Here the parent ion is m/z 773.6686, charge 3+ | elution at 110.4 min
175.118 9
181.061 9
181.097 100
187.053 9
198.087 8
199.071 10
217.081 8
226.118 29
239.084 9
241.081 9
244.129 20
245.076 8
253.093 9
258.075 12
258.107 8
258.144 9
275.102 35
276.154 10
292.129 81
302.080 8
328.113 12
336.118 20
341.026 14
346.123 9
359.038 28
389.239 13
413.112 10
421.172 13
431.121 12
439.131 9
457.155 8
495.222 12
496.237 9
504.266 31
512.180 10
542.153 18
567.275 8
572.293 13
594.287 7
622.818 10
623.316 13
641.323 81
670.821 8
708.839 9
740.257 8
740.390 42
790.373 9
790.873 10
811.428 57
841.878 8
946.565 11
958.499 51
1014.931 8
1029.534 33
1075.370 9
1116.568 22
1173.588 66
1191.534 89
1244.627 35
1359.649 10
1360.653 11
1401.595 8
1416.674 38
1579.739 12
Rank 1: YQEDTCYGDAGSAFAVHDLEK - 99%
PTMs: none
Bond coverage: 17 of 20
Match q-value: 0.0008
Observed mass: 2317.984 Da
Fragment ions: y2 (276.154); y3 (389.239); y4 (504.266); y5 (641.323); y6 (740.390); y7 (811.428); y8 (958.499); y9 (1029.534); y10 (1116.568); y11 (1173.588); y12 (1244.627); y12^2 (622.818); y13 (1359.649); y14 (1416.674); y14^2 (708.839); y15 (1579.739); y15^2 (790.373); y16^2 (841.878); b2 (292.129); b3 (421.172); b6 (740.257); b9 (1075.370); y2-18 (258.144); y5-18 (623.316); b2-17 (275.102); internal DT-18 (199.071); internal DT (217.081); internal ED (245.076); internal HD (253.093); internal QE (258.107); internal EDT-18 (328.113); internal YGD (336.118); internal EDT (346.123); internal CYGD (439.131); internal HDLE (495.222); y15^2 13C (790.873); y13 13C (1360.653)

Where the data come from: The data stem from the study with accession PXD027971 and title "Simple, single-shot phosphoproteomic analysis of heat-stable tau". The study covers Macaca mulatta and Rattus norvegicus. The sample: material: dorsolateral prefrontal cortex; time: 25.3 years of age; age group: aged; extract: heat-stable fraction, total lysate (unenriched). Proteolysis was carried out with trypsin. MS instrument: Q Exactive.